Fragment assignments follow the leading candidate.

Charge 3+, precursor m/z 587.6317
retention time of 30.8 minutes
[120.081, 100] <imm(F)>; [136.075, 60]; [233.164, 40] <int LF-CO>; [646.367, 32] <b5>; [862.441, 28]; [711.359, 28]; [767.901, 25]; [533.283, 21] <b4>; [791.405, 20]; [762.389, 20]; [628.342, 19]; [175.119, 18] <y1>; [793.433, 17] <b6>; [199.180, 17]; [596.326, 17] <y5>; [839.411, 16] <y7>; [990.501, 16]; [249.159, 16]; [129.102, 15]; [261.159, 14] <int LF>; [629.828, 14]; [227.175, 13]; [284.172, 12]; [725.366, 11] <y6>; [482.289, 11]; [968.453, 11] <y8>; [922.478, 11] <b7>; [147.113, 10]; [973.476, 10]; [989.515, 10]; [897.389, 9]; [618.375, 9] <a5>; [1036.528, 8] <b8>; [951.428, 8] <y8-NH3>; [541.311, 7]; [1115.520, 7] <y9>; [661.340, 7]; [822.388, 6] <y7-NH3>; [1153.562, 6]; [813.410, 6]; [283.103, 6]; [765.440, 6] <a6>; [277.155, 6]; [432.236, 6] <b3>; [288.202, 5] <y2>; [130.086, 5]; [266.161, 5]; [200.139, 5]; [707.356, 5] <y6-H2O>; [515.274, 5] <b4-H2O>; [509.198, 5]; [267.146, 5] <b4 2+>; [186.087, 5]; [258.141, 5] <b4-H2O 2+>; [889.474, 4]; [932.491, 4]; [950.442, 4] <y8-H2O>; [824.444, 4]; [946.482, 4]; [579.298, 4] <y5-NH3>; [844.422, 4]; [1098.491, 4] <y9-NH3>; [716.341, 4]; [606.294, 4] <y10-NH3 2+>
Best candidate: RFQTLFENENGHIR [high]
Calculated monoisotopic mass: 1759.8754 Da
Precursor mass error: -1.2 ppm
Explained intensity: 48%
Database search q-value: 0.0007
Measured neutral mass: 1759.873 Da

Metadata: Proteins were cut into peptides with trypsin. Peptides were fragmented with HCD and the spectra were recorded on Q Exactive HF.